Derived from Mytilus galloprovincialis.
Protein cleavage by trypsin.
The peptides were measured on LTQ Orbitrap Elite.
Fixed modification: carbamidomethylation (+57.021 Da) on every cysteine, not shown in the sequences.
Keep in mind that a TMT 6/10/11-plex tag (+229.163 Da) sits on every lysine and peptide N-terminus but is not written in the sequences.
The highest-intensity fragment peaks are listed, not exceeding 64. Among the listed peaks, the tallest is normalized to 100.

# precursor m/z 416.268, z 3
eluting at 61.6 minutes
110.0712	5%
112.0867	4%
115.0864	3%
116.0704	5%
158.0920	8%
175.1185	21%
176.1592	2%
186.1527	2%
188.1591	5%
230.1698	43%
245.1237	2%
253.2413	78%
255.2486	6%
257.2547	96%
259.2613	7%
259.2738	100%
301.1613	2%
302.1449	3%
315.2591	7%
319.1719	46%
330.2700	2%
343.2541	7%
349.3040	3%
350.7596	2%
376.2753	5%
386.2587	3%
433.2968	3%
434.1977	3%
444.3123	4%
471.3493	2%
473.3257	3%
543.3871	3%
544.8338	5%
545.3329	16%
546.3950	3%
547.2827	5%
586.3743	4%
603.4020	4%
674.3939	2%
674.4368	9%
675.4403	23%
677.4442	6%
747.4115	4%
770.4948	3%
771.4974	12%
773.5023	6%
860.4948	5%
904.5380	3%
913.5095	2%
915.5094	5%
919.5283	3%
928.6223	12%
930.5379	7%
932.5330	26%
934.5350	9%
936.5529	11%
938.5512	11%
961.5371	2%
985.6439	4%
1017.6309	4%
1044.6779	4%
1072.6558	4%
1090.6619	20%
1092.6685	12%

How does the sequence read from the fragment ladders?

Given a precursor m/z of 416.268 and a charge of 3+, the neutral mass equals 1245.782 Da.

In the y series, reading runs from the C-terminus and begins at water plus a proton (19.018):
y1 175.1185: +156.1007 = R
y3 319.1719: +144.0534 = a gap (could be G + S, in either order)
y4 434.1977: +115.0258 = D
y5 547.2827: +113.0850 = L/I
y6 904.5380: +357.2553 = K(+229.16)
Taking the last y ion from MH+ leaves 342.25 = L/I with the terminal +229.16

Reading the b ions from the N-terminus, with a proton (1.007) as the start:
b1 343.2541: +342.2468 = L/I with the terminal +229.16
b? 928.6223: +585.3682 = an unresolved gap
b? 985.6439: +57.0216 = G
From the last b ion to the whole peptide (MH+ - H2O): 243.13 = a gap (could be R + S, in either order)

Across the two ladders, b 985.6439 to the complement of y 175.1185: 87.03 = S

The peptide comes out as IKLDGSR, calculated mass 1245.781 Da. Telling L from I takes more than these masses.

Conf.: 0.99
Marked peaks: 319.17 -> y3; 230.17 -> intact tag; 175.12 -> y1; 928.62 -> b4; 158.09 -> y1-NH3; 343.25 -> b1; 315.26 -> a1; 547.28 -> y5; 985.64 -> b5; 112.09 -> imm R-NH3; 434.20 -> y4; 302.14 -> y3-NH3; 904.54 -> y6; 245.12 -> y2-NH3; 350.76 -> b2^2; 301.16 -> y3-H2O